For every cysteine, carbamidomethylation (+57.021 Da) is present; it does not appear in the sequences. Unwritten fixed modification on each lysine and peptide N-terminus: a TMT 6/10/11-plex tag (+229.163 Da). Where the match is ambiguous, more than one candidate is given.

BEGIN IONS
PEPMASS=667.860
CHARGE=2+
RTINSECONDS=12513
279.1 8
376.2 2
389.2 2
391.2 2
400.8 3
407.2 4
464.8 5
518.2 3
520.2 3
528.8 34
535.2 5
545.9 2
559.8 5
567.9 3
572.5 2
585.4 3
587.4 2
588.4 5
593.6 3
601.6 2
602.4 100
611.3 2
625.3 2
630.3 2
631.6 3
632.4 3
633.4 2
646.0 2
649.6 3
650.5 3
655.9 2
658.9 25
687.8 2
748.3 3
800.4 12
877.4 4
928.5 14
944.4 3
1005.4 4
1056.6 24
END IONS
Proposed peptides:
1. IEDNVQQFL (prob. 99%)
Modified residues: only the fixed ones
Chemical formula: C57[13C]4H96N13[15N]O19
Calculated monoisotopic mass: 1333.7081 Da
Cleavages seen: 4 of 8
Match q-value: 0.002
Neutral mass: 1333.705 Da
Order not shown by the fragments: I1-D3, N4-V5, F8-L9
Ions assigned: 279.1 y(2), 389.2 y(3)-H2O, 407.2 y(3), 518.2 y(4)-NH3, 535.2 y(4), 658.9 parent-H2O++, 748.3 y(6), 800.4 b(5), 928.5 b(6), 1056.6 b(7)

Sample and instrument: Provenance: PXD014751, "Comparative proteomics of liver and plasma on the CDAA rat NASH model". Species sampled: Rattus norvegicus. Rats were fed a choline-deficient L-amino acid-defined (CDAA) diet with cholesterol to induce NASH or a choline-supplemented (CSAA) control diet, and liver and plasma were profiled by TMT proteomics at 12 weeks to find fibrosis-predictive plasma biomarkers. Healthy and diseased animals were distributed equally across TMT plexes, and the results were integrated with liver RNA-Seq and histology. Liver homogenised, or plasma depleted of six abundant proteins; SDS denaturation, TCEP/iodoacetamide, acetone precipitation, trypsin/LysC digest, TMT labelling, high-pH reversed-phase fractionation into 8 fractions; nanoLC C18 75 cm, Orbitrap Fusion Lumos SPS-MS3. Recorded for this sample: strain: Han Wistar (RjHan:WI); time: 12 weeks on diet; diet: CDAA and CSAA animals mixed in one TMT plex. The digestion used trypsin. Instrument: Orbitrap Fusion Lumos; fragmentation: CID. MS2 resolution: low (0.5 m/z tolerance).